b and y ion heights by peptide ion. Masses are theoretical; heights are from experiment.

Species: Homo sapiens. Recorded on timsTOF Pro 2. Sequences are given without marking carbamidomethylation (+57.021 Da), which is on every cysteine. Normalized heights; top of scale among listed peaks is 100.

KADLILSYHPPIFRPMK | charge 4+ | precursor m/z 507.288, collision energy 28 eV
375.206 -> I=66 [y3] / 428.250 -> I=45 [b4] / 444.760 -> I=51 [y7++] / 493.286 -> I=100 [y8++] / 541.334 -> I=35 [b5] /
561.816 -> I=74 [y9++] / 743.405 -> I=69 [y12++] / 791.460 -> I=41 [y6] / 856.489 -> I=45 [y14++] / 888.512 -> I=48 [y7] /
904.514 -> I=36 [b8] / 985.565 -> I=27 [y8]

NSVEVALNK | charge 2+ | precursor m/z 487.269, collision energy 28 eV
261.156 -> I=18 [y2] / 301.151 -> I=12 [b3] / 374.240 -> I=31 [y3] / 430.193 -> I=18 [b4] / 445.277 -> I=22 [y4] /
529.262 -> I=46 [b5] / 544.345 -> I=53 [y5] / 600.299 -> I=16 [b6] / 673.388 -> I=100 [y6] / 772.456 -> I=34 [y7] /
859.488 -> I=13 [y8]

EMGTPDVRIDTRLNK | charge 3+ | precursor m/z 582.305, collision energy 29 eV
261.090 -> I=14 [b2] / 316.198 -> I=26 [y5++] / 318.112 -> I=5 [b3] / 419.159 -> I=11 [b4] / 508.304 -> I=9 [y8++] /
557.838 -> I=71 [y9++] / 615.352 -> I=34 [y10++] / 631.389 -> I=13 [y5] / 663.878 -> I=100 [y11++] / 714.402 -> I=14 [y12++] /
742.880 -> I=8 [b13++] / 742.913 -> I=49 [y13++] / 746.416 -> I=2 [y6] / 808.433 -> I=7 [y14++] / 859.500 -> I=9 [y7]

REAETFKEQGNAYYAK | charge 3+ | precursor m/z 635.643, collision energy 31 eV
218.150 -> I=45 [y2] / 357.188 -> I=42 [b3] / 381.213 -> I=25 [y3] / 431.725 -> I=50 [b7++] / 496.246 -> I=50 [b8++] /
522.243 -> I=56 [y9++] / 544.277 -> I=31 [y4] / 560.275 -> I=33 [b9++] / 586.291 -> I=45 [y10++] / 587.278 -> I=34 [b5] /
615.314 -> I=42 [y5] / 645.807 -> I=48 [b11++] / 681.326 -> I=55 [b12++] / 734.347 -> I=100 [b6] / 786.378 -> I=19 [y7] /
844.389 -> I=42 [b14++] / 862.442 -> I=38 [b7] / 879.908 -> I=67 [b15++] / 914.437 -> I=23 [y8] / 1043.479 -> I=45 [y9] /
1119.543 -> I=25 [b9] / 1171.574 -> I=29 [y10]

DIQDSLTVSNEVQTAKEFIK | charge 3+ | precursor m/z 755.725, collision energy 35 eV
229.118 -> I=41 [b2] / 357.177 -> I=16 [b3] / 407.265 -> I=11 [y3] / 472.204 -> I=41 [b4] / 559.236 -> I=56 [b5] /
596.832 -> I=46 [y10++] / 653.854 -> I=39 [y11++] / 664.403 -> I=25 [y5] / 672.320 -> I=22 [b6] / 697.370 -> I=35 [y12++] /
735.440 -> I=31 [y6] / 746.904 -> I=26 [y13++] / 773.368 -> I=21 [b7] / 797.428 -> I=51 [y14++] / 836.488 -> I=16 [y7] /
853.970 -> I=26 [y15++] / 897.486 -> I=61 [y16++] / 954.999 -> I=67 [y17++] / 959.468 -> I=10 [b9] / 964.546 -> I=27 [y8] /
1019.029 -> I=100 [y18++] / 1063.615 -> I=3 [y9] / 1192.657 -> I=16 [y10] / 1301.622 -> I=24 [b12] / 1306.700 -> I=15 [y11] /
1393.732 -> I=10 [y12] / 1492.801 -> I=18 [y13] / 1593.848 -> I=11 [y14]

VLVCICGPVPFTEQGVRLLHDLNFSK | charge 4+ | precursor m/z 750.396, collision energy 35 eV
213.160 -> I=31 [b2] / 312.228 -> I=33 [b3] / 430.717 -> I=21 [y7++] / 472.259 -> I=27 [b4] / 495.256 -> I=18 [y4] /
585.343 -> I=29 [b5] / 608.340 -> I=37 [y5] / 671.385 -> I=27 [y11++] / 699.896 -> I=28 [y12++] / 723.367 -> I=11 [y6] /
745.374 -> I=23 [b6] / 763.926 -> I=48 [y13++] / 802.395 -> I=52 [b7] / 828.447 -> I=47 [y14++] / 860.426 -> I=16 [y7] /
878.971 -> I=80 [y15++] / 899.448 -> I=19 [b8] / 952.505 -> I=28 [y16++] / 973.510 -> I=28 [y8] / 998.516 -> I=30 [b9] /
1001.031 -> I=100 [y17++] / 1050.565 -> I=18 [y18++] / 1086.594 -> I=21 [y9] / 1099.092 -> I=76 [y19++] / 1127.603 -> I=29 [y20++] /
1207.618 -> I=35 [y21++] / 1242.637 -> I=18 [b11] / 1264.160 -> I=34 [y22++]

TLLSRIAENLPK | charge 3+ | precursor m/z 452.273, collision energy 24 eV
244.166 -> I=47 [y2] / 471.293 -> I=34 [y4] / 514.298 -> I=76 [y9++] / 570.840 -> I=100 [y10++] / 571.356 -> I=4 [b5] /
600.335 -> I=24 [y5] / 627.382 -> I=41 [y11++] / 671.372 -> I=25 [y6] / 684.440 -> I=35 [b6] / 784.456 -> I=24 [y7] /
998.563 -> I=23 [b9]